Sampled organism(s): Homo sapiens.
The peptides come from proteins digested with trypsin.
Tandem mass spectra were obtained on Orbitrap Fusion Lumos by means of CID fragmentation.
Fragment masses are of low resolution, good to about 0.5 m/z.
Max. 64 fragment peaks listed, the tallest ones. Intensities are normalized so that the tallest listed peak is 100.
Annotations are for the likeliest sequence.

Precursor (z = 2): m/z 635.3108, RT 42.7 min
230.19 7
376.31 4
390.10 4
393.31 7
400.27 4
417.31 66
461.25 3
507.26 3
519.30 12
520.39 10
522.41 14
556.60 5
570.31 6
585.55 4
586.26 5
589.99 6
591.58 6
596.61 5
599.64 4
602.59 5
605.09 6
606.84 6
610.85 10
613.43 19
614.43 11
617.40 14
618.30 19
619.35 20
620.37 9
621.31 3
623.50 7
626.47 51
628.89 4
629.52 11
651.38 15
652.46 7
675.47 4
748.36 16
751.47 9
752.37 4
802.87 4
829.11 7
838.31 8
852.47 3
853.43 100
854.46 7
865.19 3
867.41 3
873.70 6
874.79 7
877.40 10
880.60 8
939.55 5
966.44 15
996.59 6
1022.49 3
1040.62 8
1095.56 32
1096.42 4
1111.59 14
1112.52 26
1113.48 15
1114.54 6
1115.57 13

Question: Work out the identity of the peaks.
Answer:
mz,ion
393.31,b1
400.27,y3-NH3
417.31,y3
522.41,b2
619.35,y5
620.37,y5+i
623.50,a3
626.47,p-H2O^2
651.38,b3
652.46,b3+i
748.36,y6
853.43,b5
854.46,b5+i
877.40,y7
966.44,b6
1095.56,b7
1096.42,b7+i

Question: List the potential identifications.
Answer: {"(tmt)-YEESDLER": 0.99}

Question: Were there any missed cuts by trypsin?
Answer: Zero missed sites.

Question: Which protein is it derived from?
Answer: Sorting nexin-24 (SNX24, Q9Y343), residues 10 to 17.

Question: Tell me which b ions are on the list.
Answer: b1, b2, b3, b5, b6 and b7.

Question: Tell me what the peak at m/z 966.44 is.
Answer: The peak at m/z 966.44 comes from b6, that is, the first 6 residues (YEESDL), charge 1+.